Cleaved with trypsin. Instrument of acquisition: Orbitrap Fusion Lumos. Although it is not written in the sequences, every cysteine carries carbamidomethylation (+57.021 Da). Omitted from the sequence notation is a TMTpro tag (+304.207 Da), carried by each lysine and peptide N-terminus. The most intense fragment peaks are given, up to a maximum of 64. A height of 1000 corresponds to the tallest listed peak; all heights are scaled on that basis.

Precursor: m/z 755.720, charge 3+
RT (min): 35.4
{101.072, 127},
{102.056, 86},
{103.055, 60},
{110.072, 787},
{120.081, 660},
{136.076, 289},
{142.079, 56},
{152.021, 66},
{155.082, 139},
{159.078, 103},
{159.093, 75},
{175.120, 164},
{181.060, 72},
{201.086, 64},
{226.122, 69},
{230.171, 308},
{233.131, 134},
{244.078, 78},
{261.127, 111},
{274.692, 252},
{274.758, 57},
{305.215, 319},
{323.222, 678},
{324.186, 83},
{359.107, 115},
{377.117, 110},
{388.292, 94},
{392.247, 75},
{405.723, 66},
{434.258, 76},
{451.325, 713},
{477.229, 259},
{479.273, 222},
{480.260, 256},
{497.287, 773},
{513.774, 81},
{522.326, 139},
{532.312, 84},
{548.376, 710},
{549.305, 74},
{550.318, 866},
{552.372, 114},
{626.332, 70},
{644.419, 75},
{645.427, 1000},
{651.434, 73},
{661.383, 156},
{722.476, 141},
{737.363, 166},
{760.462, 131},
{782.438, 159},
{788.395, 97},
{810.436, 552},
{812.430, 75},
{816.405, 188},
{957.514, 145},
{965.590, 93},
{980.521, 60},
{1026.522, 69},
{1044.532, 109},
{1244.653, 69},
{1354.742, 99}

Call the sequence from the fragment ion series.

With a charge of 3+, the precursor at m/z 755.720 amounts to 2264.138 Da as a neutral molecule.

y series, C-terminal residue first, counted from water plus a proton (19.018):
y1 451.325: +432.307 = K(+304.21)
y2 548.376: +97.051 = P
y3 645.427: +97.051 = P
y4 760.462: +115.035 = D
Interval from the last y ion to the full peptide (MH+): 1504.68 = a gap, not read here

b series, read from the N-terminus, starting from a proton (1.007):
b1 392.247: +391.240 = S with the terminal +304.21
b2 479.273: +87.026 = S
b3 550.318: +71.045 = A
b5 810.436: +260.118 = a gap, perhaps L/I + M(+15.99), or P + Y
b6 957.514: +147.078 = F
b7 1044.532: +87.018 = S

Between the cleavages of b 1044.532 and y 760.462, by the precursor mass: 461.16 = a gap, not read here

Putting the steps together: SSA<260.118>FS<461.16>DPPK. This is not a full sequence.

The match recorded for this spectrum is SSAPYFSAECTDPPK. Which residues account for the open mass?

PY weighs 260.116, for the gap of 260.118.
AEC(+57.02)T weighs 461.158, for the gap of 461.16.
Its calculated mass is 2264.128 Da, and the precursor gives 2264.138.

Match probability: 99%
Ion assignments: [(451.325, "y1"), (548.376, "y2"), (274.692, "y2^2"), (645.427, "y3"), (323.222, "y3^2"), (760.462, "y4"), (392.247, "b1"), (479.273, "b2"), (550.318, "b3"), (810.436, "b5"), (957.514, "b6"), (1044.532, "b7"), (532.312, "b3-18"), (1026.522, "b7-18"), (522.326, "a3"), (782.438, "a5"), (159.078, "SA internal"), (201.086, "AE internal"), (233.131, "PY-28 internal"), (261.127, "PY internal"), (359.107, "CTD-18 internal"), (377.117, "CTD internal"), (102.056, "Imm-E"), (120.081, "Imm-F"), (136.076, "Imm-Y"), (305.215, "tag ion")]